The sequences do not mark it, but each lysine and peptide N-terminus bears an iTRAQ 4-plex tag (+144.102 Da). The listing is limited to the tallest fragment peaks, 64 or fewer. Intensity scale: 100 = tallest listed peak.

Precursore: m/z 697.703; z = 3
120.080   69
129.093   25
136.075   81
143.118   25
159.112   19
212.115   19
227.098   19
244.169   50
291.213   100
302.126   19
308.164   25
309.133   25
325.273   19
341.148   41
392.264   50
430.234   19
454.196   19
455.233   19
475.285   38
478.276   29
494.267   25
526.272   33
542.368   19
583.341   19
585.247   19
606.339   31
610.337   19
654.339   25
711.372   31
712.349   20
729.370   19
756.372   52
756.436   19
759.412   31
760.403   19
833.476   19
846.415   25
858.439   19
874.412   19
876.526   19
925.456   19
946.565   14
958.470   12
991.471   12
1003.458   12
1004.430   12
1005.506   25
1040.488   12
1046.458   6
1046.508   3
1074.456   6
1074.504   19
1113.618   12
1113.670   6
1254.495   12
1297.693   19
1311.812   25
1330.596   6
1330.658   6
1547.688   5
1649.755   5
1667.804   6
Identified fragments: 291.213 is y1 +K; 392.264 is y2 +T; 606.339 is y4 +DV; 833.476 is y7 +GGI; 946.565 is y8 +L; 308.164 is b1 +Y; 455.233 is b2 +F; 526.272 is b3 +A; 654.339 is b4 +Q; 711.372 is b5 +G; 874.412 is b6 +Y; 1003.458 is b7 +E; 1074.504 is b8 +A; 759.412 is y6-NH3; 846.415 is a6; 1046.508 is a8; 120.080 is imm(F); 136.075 is imm(Y)
Best hit: YFAQGYEAALGGIDVTK (99%)
Chemical formula: C91[13C]6H147N21[15N]2O28
Matched intensity: 42%
Protein match: Peptidase S8/S53 domain-containing protein (COLO4_11530, A0A1R3K412)
Residues: 149-165
Taxon: Corchorus olitorius
Neutral mass: 2090.087 Da
Order taken from the database: G11-I13, D14-V15

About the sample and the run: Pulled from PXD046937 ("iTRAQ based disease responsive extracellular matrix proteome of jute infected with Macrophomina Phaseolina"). This one is from Corchorus olitorius. ECM proteins extracted with CaCl2 buffer from seedlings, acetone washed, trypsin digested, iTRAQ 4-plex labelled, pooled, SCX fractionated into 8 fractions, nanoLC-MS/MS on TripleTOF 6600 in IDA mode. The sample: run type: fraction series; material: seedling extracellular matrix; extract: CaCl2-extracted cell wall proteins; itraq mix: uninfected control (114), Macrophomina phaseolina infected 24 h (115), 48 h (116), 96 h (117); fraction: SCX fraction 7. Protease: trypsin. Mass spectrometer used: TripleTOF 6600.